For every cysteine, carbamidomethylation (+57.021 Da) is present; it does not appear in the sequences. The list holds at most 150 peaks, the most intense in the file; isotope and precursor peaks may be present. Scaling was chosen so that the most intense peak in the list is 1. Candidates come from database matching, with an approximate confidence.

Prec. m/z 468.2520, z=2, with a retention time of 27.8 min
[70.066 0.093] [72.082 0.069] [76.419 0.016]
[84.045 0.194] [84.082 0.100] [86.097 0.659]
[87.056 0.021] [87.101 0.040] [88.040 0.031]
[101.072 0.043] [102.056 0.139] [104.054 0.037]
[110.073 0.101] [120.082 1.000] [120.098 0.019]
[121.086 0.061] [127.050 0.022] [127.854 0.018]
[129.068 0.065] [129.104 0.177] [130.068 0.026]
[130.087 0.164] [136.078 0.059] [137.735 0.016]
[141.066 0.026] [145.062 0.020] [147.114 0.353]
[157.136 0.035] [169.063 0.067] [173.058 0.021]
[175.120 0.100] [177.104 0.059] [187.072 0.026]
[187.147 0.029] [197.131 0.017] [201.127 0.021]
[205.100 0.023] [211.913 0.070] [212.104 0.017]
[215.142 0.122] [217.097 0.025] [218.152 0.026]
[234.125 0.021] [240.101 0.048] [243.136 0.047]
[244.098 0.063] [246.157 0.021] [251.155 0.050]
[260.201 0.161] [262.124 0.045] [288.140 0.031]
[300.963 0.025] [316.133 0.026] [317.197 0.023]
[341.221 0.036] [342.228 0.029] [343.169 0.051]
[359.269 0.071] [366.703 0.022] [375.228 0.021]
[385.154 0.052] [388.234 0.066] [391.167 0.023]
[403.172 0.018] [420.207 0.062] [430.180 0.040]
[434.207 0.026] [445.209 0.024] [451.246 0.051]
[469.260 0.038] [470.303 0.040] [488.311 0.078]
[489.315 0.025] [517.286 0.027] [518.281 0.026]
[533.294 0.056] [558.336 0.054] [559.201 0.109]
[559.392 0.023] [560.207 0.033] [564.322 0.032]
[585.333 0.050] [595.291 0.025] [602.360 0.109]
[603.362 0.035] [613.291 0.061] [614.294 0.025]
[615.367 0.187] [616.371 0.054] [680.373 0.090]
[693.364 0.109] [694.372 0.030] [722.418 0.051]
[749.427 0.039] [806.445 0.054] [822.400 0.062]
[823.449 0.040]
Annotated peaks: {"147.114": "y1 +K", "260.201": "y2 +L", "359.269": "y3 +V", "488.311": "y4 +E", "602.360": "y5 +N", "749.427": "y6 +F", "806.445": "y7 +G", "187.072": "b2 +EG", "129.104": "y1-H2O", "130.087": "y1-NH3", "470.303": "y4-H2O", "585.333": "y5-NH3", "366.703": "y6-NH3^2", "169.063": "b2-H2O", "316.133": "b3-H2O", "430.180": "b4-H2O", "102.056": "a1", "177.104": "internal GF-CO", "205.100": "internal GF", "391.167": "internal FNE", "72.082": "imm. V", "84.045": "imm. E-H2O", "84.082": "imm. K-NH3", "86.097": "imm. L/I", "87.056": "imm. N", "120.082": "imm. F", "87.101": "imm. L/I 13C", "121.086": "imm. F 13C", "489.315": "y4 13C", "603.362": "y5 13C"}
Possible identities:
#1 EGFNEVLK (99%)
Mods: none; Theoretical neutral mass: 934.4760 Da; Precursor error: +14.4 ppm; Intensity explained: 57%; Bonds covered: 7 of 7; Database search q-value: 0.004; Species: Homo sapiens; Measured neutral mass: 934.489 Da; Termini: one end was not made by the enzyme

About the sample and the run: organism=Homo sapiens. Experimental condition: strain: HK-2; material: cells; treatment: sodium oxalate. Proteins were subjected to digestion with trypsin. Acquisition: HCD on Q Exactive.